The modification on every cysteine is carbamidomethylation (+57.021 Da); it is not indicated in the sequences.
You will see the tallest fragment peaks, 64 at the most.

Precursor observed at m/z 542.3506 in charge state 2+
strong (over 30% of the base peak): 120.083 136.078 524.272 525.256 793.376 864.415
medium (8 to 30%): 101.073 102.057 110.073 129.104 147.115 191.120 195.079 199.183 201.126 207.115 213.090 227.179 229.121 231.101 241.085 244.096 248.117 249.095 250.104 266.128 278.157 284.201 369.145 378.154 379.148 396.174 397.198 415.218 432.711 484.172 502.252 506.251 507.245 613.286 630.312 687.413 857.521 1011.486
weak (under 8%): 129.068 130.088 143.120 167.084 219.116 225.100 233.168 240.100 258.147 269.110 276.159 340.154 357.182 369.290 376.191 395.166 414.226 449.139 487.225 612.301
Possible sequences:
  LLGLPESVKK, probability 90%
Modified residues: none
Formula: C50H90N12O14
Theoretical neutral mass: 1082.6699 Da
Explained intensity: 15%
Observed mass: 1082.687 Da
Residues whose order the peaks leave open: P5-K9
Interpreted peaks: 102.057 (immonium E), 129.104 (y_1-18), 130.088 (y_1-17), 147.115 (y_1), 199.183 (a_2), 227.179 (b_2), 284.201 (b_3), 687.413 (y_6), 857.521 (y_8)
Another precursor seems to contribute: EEQDLFAYQSHMK/3 at m/z 542.59, with 278.157 (y_2), 415.218 (y_3), 502.252 (y_4), 630.312 (y_5), 793.376 (y_6), 864.415 (y_7), 1011.486 (y_8)

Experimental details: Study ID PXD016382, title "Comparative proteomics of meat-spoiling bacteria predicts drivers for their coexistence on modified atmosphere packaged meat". enzyme=trypsin. Which instrument and fragmentation? Q Exactive HF-X and HCD.